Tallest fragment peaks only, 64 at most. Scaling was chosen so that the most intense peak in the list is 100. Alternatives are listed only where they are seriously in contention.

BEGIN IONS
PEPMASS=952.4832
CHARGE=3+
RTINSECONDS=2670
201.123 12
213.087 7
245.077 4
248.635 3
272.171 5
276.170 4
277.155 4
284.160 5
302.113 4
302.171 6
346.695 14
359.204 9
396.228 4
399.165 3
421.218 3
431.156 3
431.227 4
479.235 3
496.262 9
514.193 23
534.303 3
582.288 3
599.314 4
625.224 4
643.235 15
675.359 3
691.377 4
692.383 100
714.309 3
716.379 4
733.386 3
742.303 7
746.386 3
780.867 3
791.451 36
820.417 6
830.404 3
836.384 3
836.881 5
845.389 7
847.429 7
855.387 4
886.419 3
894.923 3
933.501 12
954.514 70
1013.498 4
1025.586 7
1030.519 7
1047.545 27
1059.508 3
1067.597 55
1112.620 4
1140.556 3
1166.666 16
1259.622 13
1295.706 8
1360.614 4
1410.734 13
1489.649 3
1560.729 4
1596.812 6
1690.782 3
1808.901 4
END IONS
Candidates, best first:
  TVTFKNELNPDWDEVLYVPVHSPR | near certain
PTMs: none
Elemental formula: C131H195N33O39
Monoisotopic mass: 2854.4290 Da
Error: -0.4 ppm
Explained intensity: 89%
Backbone bonds with an ion: 17 of 23
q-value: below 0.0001
Protein's organism: Chaetomium thermophilum
Order not shown by the fragments: T1-V2, F4-N6, P10-D11, P19-V20, P23-R24
Assignments:
m/z 692.383: y6
m/z 954.514: y8
m/z 1067.597: y9
m/z 791.451: y7
m/z 1047.545: b9
m/z 514.193: PDWD internal
m/z 1166.666: y10
m/z 643.235: PDWDE internal
m/z 346.695: y6(2+)
m/z 1410.734: y12
m/z 1259.622: b11
m/z 933.501: b8
m/z 201.123: b2
m/z 359.204: y3
m/z 496.262: y4
m/z 1295.706: y11
m/z 213.087: PD internal
m/z 742.303: PDWDEV internal
m/z 845.389: b14(2+)
m/z 1030.519: b9-NH3
m/z 302.171: b3
m/z 1596.812: y13
m/z 820.417: b7
m/z 272.171: y2
m/z 836.881: b14-NH3(2+)
m/z 284.160: b3-H2O
m/z 276.170: FK internal
m/z 302.113: DW internal
m/z 277.155: LY internal
m/z 245.077: DE internal
m/z 1808.901: y15
m/z 1560.729: b13
m/z 431.227: b4-H2O
m/z 396.228: y7(2+)
m/z 691.377: b6
m/z 399.165: PDW internal
m/z 248.635: y4(2+)
m/z 780.867: b13(2+)
m/z 431.156: WDE internal
m/z 421.218: PVHS internal
m/z 479.235: y4-NH3
m/z 534.303: y9(2+)
m/z 675.359: y6-NH3
m/z 894.923: b15(2+)
m/z 836.384: b14-H2O(2+)
m/z 886.419: b15-NH3(2+)

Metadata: The sample was prepared from Thermochaetoides thermophila. Experimental condition: material: purified mitochondrial complex I. Digested with trypsin. The fragmentation method was HCD, and the measurements were made on Orbitrap Fusion Lumos.